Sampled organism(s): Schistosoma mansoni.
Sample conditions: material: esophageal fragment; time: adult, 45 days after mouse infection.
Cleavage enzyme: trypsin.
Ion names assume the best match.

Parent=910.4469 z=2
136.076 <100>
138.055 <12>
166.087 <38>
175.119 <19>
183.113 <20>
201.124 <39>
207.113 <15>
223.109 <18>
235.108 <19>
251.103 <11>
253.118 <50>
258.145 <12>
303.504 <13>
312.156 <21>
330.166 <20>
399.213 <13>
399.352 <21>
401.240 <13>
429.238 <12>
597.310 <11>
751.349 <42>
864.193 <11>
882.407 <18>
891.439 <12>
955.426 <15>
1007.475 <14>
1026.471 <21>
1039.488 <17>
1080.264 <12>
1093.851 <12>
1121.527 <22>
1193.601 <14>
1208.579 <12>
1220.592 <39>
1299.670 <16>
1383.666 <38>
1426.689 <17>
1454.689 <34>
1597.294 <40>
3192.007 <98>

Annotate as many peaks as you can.
y1 166.087
y2 253.118
b2 201.124
b3 330.166
b4 429.238
b10 1007.475
b12 1121.527
b13 1220.592
b14 1383.666
b15 1454.689
y2-H2O 235.108
b2-H2O 183.113
b3-H2O 312.156
a4 401.240
a15 1426.689
immonium Y 136.076

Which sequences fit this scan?
LSEVGSPAHEGGVYAISF
Chance of being right: 99%
Other contenders: none close